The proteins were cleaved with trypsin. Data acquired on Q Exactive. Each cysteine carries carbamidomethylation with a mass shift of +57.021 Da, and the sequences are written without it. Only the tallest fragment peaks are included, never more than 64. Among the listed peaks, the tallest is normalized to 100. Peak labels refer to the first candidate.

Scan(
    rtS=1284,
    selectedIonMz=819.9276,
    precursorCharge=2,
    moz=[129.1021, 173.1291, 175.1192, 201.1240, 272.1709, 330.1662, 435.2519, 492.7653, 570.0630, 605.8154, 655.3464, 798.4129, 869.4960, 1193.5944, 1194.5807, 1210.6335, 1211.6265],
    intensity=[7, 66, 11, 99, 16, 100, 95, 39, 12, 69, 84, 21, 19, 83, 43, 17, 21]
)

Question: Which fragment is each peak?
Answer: y1 at 175.1192 | y2 at 272.1709 | y7 at 869.4960 | y7 2+ at 435.2519 | y8 2+ at 492.7653 | y10 2+ at 605.8154 | y11 2+ at 655.3464 | b2 at 201.1240 | b3 at 330.1662 | y10-NH3 at 1193.5944 | a2 at 173.1291

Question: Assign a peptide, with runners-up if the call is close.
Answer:
  TVEVPEDEVVRNPR (confidence 0.99)